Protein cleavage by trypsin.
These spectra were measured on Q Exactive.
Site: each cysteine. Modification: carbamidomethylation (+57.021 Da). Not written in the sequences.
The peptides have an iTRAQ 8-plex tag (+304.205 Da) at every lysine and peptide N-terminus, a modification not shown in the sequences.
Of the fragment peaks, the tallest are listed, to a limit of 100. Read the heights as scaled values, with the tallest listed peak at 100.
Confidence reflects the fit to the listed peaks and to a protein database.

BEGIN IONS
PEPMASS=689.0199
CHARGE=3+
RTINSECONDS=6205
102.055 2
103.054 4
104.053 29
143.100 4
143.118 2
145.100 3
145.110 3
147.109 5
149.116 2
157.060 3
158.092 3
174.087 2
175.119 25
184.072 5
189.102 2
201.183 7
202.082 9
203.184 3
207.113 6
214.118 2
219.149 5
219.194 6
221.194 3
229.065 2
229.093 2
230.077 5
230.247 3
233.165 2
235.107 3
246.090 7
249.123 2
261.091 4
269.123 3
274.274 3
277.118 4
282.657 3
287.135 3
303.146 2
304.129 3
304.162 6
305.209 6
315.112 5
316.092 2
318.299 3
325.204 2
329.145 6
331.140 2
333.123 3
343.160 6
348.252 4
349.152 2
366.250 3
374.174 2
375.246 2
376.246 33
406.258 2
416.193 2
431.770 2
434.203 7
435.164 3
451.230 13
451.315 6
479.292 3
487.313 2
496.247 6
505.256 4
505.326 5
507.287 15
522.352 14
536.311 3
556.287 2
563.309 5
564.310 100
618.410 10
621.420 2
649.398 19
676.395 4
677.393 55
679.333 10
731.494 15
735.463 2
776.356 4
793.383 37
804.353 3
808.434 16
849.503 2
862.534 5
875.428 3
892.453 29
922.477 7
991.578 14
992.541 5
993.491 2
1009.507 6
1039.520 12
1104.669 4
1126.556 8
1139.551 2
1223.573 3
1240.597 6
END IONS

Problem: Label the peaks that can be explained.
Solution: immonium E at 102.055; immonium M at 104.053; y1-NH3 at 158.092; y1 at 175.119; y4++ at 282.657; y2-NH3 at 287.135; y2 at 304.162; tag ion at 305.209; internal-MNS-H2O at 315.112; internal-MNS at 333.123; a1 at 348.252; b1 at 376.246; y3-NH3 at 434.203; y3 at 451.230; a2 at 479.292; y8-NH3++ at 505.256; b2 at 507.287; y4 at 564.310; y5 at 679.333; y8-NH3 at 1009.507; b7 at 1039.520

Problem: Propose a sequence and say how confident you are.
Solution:
- AMSIMNSFVTDIFER [98%]
Probably co-isolated: TVLIMELINNVAK/3 at m/z 689.42, with y1 at 451.315; b2 at 505.326; y2 at 522.352; b3 at 618.410; y3 at 621.420; b4 at 731.494; y4 at 735.463; y5 at 849.503; b5 at 862.534; b6 at 991.578